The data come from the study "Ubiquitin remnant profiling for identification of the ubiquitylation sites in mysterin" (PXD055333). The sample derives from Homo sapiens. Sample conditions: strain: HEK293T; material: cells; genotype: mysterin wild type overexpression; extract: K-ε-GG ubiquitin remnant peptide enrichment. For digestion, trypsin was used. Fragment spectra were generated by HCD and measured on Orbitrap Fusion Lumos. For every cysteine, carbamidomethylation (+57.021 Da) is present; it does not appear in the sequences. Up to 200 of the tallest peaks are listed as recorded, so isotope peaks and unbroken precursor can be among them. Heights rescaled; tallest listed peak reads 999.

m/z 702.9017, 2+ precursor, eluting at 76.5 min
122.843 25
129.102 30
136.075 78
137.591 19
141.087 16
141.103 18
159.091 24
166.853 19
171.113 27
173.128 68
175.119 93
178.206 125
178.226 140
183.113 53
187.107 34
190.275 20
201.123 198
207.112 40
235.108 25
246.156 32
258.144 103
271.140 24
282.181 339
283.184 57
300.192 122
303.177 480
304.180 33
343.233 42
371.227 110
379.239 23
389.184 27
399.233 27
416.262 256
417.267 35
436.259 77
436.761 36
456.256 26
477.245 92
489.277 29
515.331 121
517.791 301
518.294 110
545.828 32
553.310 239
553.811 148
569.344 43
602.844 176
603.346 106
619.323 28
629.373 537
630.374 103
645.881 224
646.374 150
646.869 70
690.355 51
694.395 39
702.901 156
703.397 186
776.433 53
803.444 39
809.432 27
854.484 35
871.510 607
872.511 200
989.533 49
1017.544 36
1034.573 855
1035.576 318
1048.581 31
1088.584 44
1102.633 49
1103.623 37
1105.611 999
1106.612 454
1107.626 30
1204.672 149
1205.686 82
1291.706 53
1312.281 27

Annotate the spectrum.
175.119	y1
246.156	y2
303.177	y3
416.262	y4
515.331	y5
629.373	y6
871.510	y7
436.259	y7^2+
1034.573	y8
517.791	y8^2+
1105.611	y9
553.310	y9^2+
1204.672	y10
602.844	y10^2+
1291.706	y11
201.123	b2
300.192	b3
371.227	b4
776.433	b6
989.533	b8
1102.633	b9
399.233	y4-NH3
854.484	y7-NH3
1017.544	y8-NH3
1088.584	y9-NH3
183.113	b2-H2O
282.181	b3-H2O
173.128	a2
343.233	a4
694.395	precursor-NH3^2+
702.901	precursor^2+
171.113	internal VA
187.107	internal SV
207.112	internal AY-CO
235.108	internal AY
258.144	internal SVA
456.256	internal K(gg)NV
477.245	internal AYK(gg)
569.344	internal K(gg)NVI
619.323	internal YK(gg)NV
136.075	immonium Y
283.184	b3-H2O M+1
304.180	y3 M+1
417.267	y4 M+1
436.761	y7^2+ M+1
518.294	y8^2+ M+1
553.811	y9^2+ M+1
603.346	y10^2+ M+1
630.374	y6 M+1
703.397	precursor^2+ M+1
872.511	y7 M+1
1035.576	y8 M+1
1106.612	y9 M+1
1205.686	y10 M+1

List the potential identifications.
LSVAYK(gg)NVIGAR (99%)